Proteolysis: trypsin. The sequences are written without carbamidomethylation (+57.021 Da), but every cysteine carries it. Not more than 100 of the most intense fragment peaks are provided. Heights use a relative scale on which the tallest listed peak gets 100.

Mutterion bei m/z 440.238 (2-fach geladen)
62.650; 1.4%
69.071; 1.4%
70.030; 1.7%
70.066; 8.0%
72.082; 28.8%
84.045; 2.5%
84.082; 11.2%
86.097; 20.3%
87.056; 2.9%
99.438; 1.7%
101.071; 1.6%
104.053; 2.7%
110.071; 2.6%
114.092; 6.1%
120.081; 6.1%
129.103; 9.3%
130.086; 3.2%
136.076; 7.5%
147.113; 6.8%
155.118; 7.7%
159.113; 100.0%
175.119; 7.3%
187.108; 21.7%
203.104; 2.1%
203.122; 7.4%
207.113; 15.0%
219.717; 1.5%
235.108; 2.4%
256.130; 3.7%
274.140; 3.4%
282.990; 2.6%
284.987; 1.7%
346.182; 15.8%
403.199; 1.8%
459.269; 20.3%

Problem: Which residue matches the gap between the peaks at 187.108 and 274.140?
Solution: A difference of 87.032 is observed; it matches serine (S), residue mass 87.032.

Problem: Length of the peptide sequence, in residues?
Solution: The peptide is 8 residues long.

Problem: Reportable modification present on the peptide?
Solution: Nope.

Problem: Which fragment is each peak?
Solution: y1 (175.119) | y3 (346.182) | y4 (459.269) | b2 (187.108) | b3 (274.140) | b3-H2O (256.130) | b4-H2O (403.199) | a2 (159.113) | SF-CO internal (207.113) | SF internal (235.108) | immonium V (72.082) | immonium L/I (86.097) | immonium N (87.056) | immonium F (120.081)

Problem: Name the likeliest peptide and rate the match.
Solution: SVSFIGNR, firm

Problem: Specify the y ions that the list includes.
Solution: y1, y3 and y4.

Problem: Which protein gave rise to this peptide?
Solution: Riboflavin biosynthesis protein (B0X69_03680, A0A2A6T345, Helicobacter pylori), residues 212 to 219; the same sequence is also encoded elsewhere (other genes: 34).

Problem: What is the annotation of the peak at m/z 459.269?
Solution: That's y4 at m/z 459.269, in other words the last 4 residues (IGNR), charge 1+.